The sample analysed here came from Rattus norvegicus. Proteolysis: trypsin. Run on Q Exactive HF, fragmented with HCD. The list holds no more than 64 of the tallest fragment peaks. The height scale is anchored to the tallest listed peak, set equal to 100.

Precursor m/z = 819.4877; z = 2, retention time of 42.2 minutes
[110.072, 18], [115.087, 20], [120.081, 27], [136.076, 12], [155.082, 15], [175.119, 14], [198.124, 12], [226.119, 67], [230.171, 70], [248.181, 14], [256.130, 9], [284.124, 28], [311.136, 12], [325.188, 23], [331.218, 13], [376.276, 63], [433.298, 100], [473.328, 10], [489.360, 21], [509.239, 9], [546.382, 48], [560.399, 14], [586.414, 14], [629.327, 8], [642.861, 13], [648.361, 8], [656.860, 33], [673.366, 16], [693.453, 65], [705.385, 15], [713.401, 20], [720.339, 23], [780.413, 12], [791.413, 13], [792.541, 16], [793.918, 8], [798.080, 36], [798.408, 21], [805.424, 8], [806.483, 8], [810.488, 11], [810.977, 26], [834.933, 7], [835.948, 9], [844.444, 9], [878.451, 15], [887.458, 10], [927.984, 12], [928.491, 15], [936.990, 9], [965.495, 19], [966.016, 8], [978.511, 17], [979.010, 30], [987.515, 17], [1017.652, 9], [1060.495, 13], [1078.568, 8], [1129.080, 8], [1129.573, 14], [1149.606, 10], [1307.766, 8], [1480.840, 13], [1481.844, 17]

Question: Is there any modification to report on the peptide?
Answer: Yes. To be listed: a TMT 6/10/11-plex tag on the N-terminus and a TMT 6/10/11-plex tag on K11.

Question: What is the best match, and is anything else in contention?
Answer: [TMT6plex]-TTSFNANLALK[TMT6plex]
ID confidence: almost certain

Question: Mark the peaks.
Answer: y1 +K[TMT6plex] = 376.276 | y2 +L = 489.360 | y3 +A = 560.399 | y10 = 1307.766 | b1 +[TMT6plex]-T = 331.218 | b5 = 780.413 | b7 +AN = 965.495 | b8 +L = 1078.568 | b9 +A = 1149.606 | b4-18 = 648.361 | p-18^2+ = 810.488 | p-17^2+ = 810.977 | immonium F = 120.081 | intact tag = 230.171

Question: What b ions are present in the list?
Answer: b1, b5, b7, b8 and b9.

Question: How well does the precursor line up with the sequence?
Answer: Error +3.3 ppm vs. calculated m/z 819.4850.